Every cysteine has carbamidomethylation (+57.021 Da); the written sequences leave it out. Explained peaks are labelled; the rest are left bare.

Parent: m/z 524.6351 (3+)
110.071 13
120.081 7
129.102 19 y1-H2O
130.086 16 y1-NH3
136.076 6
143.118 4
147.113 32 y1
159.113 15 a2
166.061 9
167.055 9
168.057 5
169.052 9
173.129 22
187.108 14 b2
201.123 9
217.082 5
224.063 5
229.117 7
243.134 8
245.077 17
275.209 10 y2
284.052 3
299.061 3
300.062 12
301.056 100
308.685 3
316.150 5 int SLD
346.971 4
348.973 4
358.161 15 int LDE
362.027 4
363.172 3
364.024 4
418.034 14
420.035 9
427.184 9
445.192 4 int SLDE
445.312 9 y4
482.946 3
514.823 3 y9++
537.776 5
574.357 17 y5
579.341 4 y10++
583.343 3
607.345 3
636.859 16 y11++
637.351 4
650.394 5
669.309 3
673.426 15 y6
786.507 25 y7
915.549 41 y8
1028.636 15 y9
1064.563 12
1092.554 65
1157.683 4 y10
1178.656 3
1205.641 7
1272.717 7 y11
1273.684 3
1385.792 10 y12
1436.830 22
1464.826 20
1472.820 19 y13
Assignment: VSLDELELVEAVKK 0.99
Calculated mass: 1570.8818 Da | Error: +1.1 ppm | Explained intensity: 40% | Bonds covered: 12 of 13 | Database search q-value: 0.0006 | Organism: Flavobacterium johnsoniae

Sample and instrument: Organism(s): Flavobacterium johnsoniae. Experimental condition: strain: CJ1827 (streptomycin-resistant derivative of ATCC 17061); material: cell lysate; medium: Casitone Yeast Extract (CYE); extract: anti-GFP co-immunoprecipitation after DSSO cross-linking. The proteins were cleaved with trypsin. The measurements were made on Q Exactive Plus. The peak lists were processed by MaxQuant, which moves fragments of known charge to their 1+ m/z.